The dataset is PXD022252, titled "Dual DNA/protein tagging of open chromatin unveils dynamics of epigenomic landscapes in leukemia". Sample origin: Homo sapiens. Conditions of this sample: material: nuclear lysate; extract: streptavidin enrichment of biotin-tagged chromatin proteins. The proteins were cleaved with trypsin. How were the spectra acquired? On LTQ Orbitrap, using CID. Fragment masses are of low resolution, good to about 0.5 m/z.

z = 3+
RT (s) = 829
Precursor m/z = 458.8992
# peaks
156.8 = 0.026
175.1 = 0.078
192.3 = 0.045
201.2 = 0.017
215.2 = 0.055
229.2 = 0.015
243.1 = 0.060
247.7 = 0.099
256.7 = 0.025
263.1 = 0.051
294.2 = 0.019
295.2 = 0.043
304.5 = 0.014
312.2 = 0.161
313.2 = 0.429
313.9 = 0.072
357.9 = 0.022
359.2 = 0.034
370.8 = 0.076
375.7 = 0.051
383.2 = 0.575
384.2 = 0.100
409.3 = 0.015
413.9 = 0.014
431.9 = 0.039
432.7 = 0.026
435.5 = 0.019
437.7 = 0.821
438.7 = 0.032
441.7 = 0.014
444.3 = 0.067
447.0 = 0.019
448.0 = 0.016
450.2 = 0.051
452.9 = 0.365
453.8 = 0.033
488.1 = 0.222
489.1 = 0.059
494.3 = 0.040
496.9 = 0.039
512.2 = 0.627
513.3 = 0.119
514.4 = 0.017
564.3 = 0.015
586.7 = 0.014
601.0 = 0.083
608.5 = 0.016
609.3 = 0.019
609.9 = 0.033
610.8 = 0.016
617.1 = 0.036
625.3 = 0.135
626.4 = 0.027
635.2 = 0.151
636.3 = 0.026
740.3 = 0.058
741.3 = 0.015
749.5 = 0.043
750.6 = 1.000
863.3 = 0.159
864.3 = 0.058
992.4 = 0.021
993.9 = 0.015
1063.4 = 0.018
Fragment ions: 175.1 = y1, 192.3 = y3++, 247.7 = y6+++ or y4-H2O++, 256.7 = y4++, 312.2 = y2, 313.2 = y5++, 359.2 = b1, 370.8 = y6++, 375.7 = b4++, 383.2 = y3, 384.2 = y3 M+1, 444.3 = y7++, 452.9 = precursor-H2O+++, 488.1 = b2, 489.1 = b2 M+1, 496.9 = b6++, 512.2 = y4, 513.3 = y4 M+1, 601.0 = b8++, 625.3 = y5, 626.4 = y5 M+1, 635.2 = b3, 636.3 = b3 M+1, 740.3 = y6, 741.3 = y6 M+1, 750.6 = b4, 863.3 = b5, 864.3 = b5 M+1, 992.4 = b6
Candidate sequences:
  [TMT6plex]-EEFDLEAHR - firm, 99%
PTMs: a TMT 6/10/11-plex tag on the N-terminus
Formula: C57[13C]4H92N15[15N]O20
Error: -1.5 ppm
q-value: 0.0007
Source protein: Transcriptional adapter 1 (TADA1, Q96BN2)
Organism: Homo sapiens
Observed mass: 1373.676 Da
Order taken from the database: none